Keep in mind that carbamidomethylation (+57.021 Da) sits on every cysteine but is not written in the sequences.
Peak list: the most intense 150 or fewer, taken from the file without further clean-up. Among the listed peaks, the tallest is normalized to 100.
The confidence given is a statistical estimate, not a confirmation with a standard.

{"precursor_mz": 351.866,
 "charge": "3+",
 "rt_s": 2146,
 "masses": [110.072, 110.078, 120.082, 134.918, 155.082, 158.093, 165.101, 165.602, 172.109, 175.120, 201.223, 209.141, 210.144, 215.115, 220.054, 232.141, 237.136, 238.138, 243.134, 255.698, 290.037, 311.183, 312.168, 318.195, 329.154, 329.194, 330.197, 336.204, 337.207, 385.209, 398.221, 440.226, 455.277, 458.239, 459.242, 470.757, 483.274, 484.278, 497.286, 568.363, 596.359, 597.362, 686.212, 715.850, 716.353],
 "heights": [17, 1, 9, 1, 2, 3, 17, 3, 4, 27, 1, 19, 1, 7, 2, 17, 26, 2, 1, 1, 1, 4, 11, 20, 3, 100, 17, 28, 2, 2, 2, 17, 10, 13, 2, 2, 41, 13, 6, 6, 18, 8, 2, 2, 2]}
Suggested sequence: HVVFLEPGR
Assignment confidence: 99%
Lower-ranked matches: nothing close
Chemical formula: C49H76N14O12; Calculated mass: 1052.5767 Da; Bond coverage: 7 of 8; Observed mass: 1052.576 Da; Order taken from the database: H1-V2
Annotation:
m/z 110.072: immonium H
m/z 120.082: immonium F
m/z 155.082: internal PG
m/z 158.093: y1-NH3
m/z 165.101: y3++
m/z 165.602: y3++ isotope
m/z 175.120: y1
m/z 209.141: a2
m/z 210.144: a2 isotope
m/z 215.115: y2-NH3
m/z 232.141: y2
m/z 237.136: b2
m/z 238.138: b2 isotope
m/z 243.134: internal LE
m/z 311.183: y3-H2O
m/z 312.168: y3-NH3
m/z 318.195: b3-H2O
m/z 329.194: y3
m/z 330.197: y3 isotope
m/z 336.204: b3
m/z 337.207: b3 isotope
m/z 440.226: y4-H2O
m/z 455.277: a4
m/z 458.239: y4
m/z 459.242: y4 isotope
m/z 483.274: b4
m/z 484.278: b4 isotope
m/z 568.363: a5
m/z 596.359: b5
m/z 597.362: b5 isotope

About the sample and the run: Derived from Homo sapiens. The protease used was trypsin. Spectra were acquired by HCD fragmentation.